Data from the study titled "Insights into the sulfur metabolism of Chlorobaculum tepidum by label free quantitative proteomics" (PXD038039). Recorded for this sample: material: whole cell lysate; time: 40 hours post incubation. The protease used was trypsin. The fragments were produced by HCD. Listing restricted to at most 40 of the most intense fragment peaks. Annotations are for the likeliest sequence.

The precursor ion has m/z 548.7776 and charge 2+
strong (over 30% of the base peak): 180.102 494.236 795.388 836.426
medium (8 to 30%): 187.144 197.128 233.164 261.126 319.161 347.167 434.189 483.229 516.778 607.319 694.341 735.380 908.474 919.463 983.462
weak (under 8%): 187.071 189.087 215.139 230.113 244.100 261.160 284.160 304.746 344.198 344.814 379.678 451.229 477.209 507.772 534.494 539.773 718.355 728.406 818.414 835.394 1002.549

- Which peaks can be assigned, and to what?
  197.128  b2-64
230.113  int(TQ)
233.164  int(LF-28)
261.126  b2
261.160  int(LF)
347.167  y3
477.209  y4-17
483.229  y8-18^2
494.236  y4
516.778  precursor-64^2
539.773  precursor-18^2
607.319  y5
718.355  y6-17
735.380  y6
818.414  y7-18
836.426  y7
919.463  y8-64
983.462  y8

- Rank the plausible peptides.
  1. LM(ox)TQLFGDR, probability 0.99

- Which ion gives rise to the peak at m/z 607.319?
  The ion y5 accounts for m/z 607.319: the last 5 residues (LFGDR), charge 1+.

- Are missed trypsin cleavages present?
  It has none.